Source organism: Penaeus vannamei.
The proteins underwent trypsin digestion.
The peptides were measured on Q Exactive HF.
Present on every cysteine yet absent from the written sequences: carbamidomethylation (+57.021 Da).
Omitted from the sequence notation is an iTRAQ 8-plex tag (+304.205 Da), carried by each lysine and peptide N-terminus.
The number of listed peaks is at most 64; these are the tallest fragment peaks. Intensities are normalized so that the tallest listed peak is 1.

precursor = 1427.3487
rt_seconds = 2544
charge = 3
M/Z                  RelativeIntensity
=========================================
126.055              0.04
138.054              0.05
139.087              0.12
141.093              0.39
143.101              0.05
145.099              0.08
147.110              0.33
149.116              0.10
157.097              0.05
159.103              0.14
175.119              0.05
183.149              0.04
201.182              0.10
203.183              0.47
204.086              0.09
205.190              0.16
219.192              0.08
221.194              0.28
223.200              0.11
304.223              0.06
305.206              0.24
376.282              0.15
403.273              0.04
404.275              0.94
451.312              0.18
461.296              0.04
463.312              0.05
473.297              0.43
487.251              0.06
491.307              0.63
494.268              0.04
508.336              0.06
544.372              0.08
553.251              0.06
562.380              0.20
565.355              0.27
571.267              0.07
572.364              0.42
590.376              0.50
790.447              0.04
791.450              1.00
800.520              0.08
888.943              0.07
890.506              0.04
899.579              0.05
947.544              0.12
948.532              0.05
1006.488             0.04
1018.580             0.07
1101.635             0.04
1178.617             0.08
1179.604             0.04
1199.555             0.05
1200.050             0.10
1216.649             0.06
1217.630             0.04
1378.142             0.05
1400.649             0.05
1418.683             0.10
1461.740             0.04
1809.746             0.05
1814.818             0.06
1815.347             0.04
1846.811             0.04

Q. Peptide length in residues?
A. 34 residues in total.

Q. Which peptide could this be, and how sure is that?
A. {"VSVPIVSDDECRDAYGQSDIEDSM(+15.99)ICAGVPEGGK": "99%"}

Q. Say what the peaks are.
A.
157.097: int. GV
376.282: a1
404.275: b1
451.312: y1
463.312: a2
473.297: b2-H2O
491.307: b2
508.336: y2
562.380: a3
565.355: y3
572.364: b3-H2O
590.376: b3
791.450: y5
800.520: b5
888.943: b13^2
890.506: y6
899.579: b6
947.544: y7
1018.580: y8
1101.635: b8
1178.617: y9
1199.555: b19^2
1200.050: b19^2 iso1
1216.649: b9
1378.142: b22^2

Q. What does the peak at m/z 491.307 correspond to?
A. For m/z 491.307, the assignment is b2: the first 2 residues (VS), charge 1+.

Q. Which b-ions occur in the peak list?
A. b1, b2, b3, b5, b6, b8, b9, b13, b19 and b22.

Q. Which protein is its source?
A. Trypsinogen 2 (C7M84_012950, A0A3R7M136), residues 182 to 215; the same sequence is also encoded elsewhere (other genes: 3).

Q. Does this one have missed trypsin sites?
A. The missed-cleavage count is 1, with no cut after R12.